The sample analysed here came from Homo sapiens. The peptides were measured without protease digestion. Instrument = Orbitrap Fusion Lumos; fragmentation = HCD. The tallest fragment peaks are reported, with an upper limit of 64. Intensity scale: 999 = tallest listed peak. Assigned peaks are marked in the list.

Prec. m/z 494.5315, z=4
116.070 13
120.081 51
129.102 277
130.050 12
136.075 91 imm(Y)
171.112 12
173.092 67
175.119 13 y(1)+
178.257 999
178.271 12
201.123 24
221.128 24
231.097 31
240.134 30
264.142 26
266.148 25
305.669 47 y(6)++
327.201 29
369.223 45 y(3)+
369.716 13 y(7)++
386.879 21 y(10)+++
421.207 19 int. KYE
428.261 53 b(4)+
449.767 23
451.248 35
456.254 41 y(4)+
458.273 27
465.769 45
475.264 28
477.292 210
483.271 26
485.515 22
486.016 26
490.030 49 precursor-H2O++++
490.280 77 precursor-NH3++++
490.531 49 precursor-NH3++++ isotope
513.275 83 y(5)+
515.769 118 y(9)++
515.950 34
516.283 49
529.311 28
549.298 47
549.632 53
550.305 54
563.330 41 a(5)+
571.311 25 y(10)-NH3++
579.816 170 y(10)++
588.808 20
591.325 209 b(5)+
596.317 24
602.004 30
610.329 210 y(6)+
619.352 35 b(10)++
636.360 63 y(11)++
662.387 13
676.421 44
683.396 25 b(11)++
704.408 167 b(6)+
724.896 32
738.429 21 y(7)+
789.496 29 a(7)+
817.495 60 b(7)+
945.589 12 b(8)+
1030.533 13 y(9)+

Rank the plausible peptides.
1) RITGYIIKYEKPGSPPR 0.99

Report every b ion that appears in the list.
b4, b5, b6, b7, b8, b10 and b11.